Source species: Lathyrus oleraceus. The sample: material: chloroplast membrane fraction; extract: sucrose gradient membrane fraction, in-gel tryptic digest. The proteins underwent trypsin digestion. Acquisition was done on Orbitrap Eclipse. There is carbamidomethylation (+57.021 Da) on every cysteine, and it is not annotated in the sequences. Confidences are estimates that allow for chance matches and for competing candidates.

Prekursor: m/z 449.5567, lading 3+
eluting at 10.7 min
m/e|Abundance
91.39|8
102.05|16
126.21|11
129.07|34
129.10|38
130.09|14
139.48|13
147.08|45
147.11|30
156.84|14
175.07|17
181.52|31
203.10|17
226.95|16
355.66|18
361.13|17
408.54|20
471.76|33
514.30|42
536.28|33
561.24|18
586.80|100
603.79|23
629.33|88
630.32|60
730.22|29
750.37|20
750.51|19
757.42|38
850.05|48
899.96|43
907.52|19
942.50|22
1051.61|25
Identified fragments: 586.80: y12^2+, 629.33: y7, 630.32: y13^2+, 147.08: a2, 514.30: y6, 757.42: y8, 129.10: y1-H2O, 536.28: y11^2+, 471.76: y10^2+, 147.11: y1, 942.50: y10, 175.07: b2, 102.05: imm E, 130.09: y1-NH3
ID: SSTENAKN[Deamidated]GGGPVK
Probability: 0.99
Monoisotopic mass: 1345.6474 Da; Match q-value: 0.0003; Organism: Pisum sativum; Observed mass: 1345.648 Da